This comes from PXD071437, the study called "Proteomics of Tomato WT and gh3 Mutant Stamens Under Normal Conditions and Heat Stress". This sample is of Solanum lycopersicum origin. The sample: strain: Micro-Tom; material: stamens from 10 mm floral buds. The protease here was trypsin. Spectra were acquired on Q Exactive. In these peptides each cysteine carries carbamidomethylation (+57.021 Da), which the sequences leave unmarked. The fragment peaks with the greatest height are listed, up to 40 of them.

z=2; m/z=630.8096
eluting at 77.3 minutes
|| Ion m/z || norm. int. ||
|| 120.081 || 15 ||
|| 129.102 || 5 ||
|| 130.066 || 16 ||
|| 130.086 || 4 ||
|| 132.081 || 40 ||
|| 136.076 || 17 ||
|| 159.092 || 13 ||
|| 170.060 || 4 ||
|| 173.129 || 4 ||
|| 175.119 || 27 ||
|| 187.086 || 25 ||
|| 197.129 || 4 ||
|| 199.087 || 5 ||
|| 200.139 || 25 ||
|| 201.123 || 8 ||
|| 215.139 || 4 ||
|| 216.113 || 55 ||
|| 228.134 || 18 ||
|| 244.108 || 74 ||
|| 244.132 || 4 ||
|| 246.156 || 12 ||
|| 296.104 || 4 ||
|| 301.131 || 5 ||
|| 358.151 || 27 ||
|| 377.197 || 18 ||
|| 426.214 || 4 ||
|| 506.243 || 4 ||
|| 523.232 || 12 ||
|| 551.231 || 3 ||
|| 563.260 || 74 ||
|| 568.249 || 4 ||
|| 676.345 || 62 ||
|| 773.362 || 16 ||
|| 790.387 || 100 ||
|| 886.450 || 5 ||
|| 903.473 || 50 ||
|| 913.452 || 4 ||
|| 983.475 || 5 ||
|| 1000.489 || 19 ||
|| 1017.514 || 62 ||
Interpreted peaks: y1 +R at 175.119, y2 +A at 246.156, y3 +M at 377.197, y4 +E at 506.243, y5 +G at 563.260, y6 +L at 676.345, y7 +N at 790.387, y8 +L at 903.473, y9 +N at 1017.514, b2 +GW at 244.108, b3 +N at 358.151, y7-NH3 at 773.362, y8-NH3 at 886.450, y9-NH3 at 1000.489, b5-NH3 at 568.249, a2 at 216.113, int. NL-CO at 200.139, int. NL at 228.134, int. WN at 301.131, immonium W at 159.092
Ranked matches:
#1 GWNLNLGEMAR, confident, 99%
Error: -2.7 ppm
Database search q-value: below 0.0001
Protein match: 6-phosphogluconate dehydrogenase, decarboxylating (LOC101263001, A0A3Q7JBP6)
Residues: 369-379
Stretches of unproven order: G1-W2